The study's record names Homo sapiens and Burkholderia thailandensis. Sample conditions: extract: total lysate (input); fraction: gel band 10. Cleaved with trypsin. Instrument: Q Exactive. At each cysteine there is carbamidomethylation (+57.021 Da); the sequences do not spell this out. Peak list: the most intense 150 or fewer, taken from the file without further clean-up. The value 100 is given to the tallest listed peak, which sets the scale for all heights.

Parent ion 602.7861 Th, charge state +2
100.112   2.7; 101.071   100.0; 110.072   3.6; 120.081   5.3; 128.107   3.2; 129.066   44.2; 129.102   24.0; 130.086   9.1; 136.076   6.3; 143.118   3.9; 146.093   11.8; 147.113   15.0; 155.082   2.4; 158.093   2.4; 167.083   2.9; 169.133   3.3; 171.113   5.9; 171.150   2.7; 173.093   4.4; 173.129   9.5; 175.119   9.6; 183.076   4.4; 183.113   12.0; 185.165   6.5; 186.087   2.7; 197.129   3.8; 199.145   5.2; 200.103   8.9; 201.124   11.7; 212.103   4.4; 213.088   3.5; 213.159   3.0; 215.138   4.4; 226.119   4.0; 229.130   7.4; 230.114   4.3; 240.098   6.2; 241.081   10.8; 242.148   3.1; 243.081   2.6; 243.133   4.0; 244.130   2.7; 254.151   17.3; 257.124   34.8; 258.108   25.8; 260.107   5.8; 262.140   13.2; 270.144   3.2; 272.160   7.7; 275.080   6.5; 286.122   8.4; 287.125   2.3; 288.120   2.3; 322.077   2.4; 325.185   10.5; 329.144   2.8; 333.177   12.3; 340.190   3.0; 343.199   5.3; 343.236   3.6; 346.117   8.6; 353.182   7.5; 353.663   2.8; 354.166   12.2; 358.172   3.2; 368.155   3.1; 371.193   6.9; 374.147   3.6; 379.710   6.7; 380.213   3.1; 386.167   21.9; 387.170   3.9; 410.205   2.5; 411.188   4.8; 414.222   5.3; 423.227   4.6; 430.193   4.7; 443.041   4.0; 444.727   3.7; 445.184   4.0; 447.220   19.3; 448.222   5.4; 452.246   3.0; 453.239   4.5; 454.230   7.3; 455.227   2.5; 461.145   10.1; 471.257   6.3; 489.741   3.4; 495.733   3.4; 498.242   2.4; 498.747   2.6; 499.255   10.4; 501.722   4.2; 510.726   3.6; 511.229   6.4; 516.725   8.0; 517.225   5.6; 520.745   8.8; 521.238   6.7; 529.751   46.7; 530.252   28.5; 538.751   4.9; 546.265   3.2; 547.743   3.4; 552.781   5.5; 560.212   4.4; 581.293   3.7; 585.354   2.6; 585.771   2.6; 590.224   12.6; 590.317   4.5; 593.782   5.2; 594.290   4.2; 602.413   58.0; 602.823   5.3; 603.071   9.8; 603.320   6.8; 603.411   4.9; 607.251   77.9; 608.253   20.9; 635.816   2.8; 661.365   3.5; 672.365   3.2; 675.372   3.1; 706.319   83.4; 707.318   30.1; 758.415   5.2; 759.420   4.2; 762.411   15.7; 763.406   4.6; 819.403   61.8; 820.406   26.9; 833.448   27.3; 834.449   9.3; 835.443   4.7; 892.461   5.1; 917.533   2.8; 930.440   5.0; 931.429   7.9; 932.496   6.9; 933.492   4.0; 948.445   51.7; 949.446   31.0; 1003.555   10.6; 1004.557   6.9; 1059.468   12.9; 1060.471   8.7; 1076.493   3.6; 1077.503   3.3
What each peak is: 147.113: y1 +K | 262.140: y2 +D | 333.177: y3 +A | 447.220: y4 +N | 607.251: y5 +C | 706.319: y6 +V | 353.663: y6++ | 819.403: y7 +L | 410.205: y7++ | 948.445: y8 +E | 538.751: y9++ +Q | 129.066: b2 +GA | 257.124: b3 +Q | 386.167: b4 +E | 499.255: b5 +L | 129.102: y1-H2O | 130.086: y1-NH3 | 244.130: y2-H2O | 430.193: y4-NH3 | 590.224: y5-NH3 | 930.440: y8-H2O | 1059.468: y9-NH3 | 529.751: y9-H2O++ | 240.098: b3-NH3 | 368.155: b4-H2O | 581.293: b6-NH3 | 101.071: a2 | 229.130: a3 | 358.172: a4 | 471.257: a5 | 593.782: prec-H2O++ | 158.093: int NA-CO | 185.165: int LV-CO | 186.087: int NA | 200.103: int AQ | 213.159: int LV | 215.138: int EL-CO | 230.114: int QE-CO | 243.133: int EL | 258.108: int QE | 260.107: int VC | 275.080: int CN | 329.144: int AQE | 346.117: int CNA | 353.182: int QEL-H2O | 371.193: int QEL | 374.147: int VCN | 445.184: int VCNA | 461.145: int CNAD | 387.170: b4 M+1 | 448.222: y4 M+1 | 530.252: y9-H2O++ M+1 | 608.253: y5 M+1 | 707.318: y6 M+1 | 820.406: y7 M+1 | 949.446: y8 M+1 | 1060.471: y9-NH3 M+1
Shortlist:
- GAQELVCNADK (99%)
Chemical formula: C48H81N15O19S
Calculated mass: 1203.5554 Da
Precursor error: +1.9 ppm
Bond coverage: 9 of 10
From protein: UPF0434 protein BTH_I0741 (BTH_I0741, Q2T0K2)
Residues: 23-33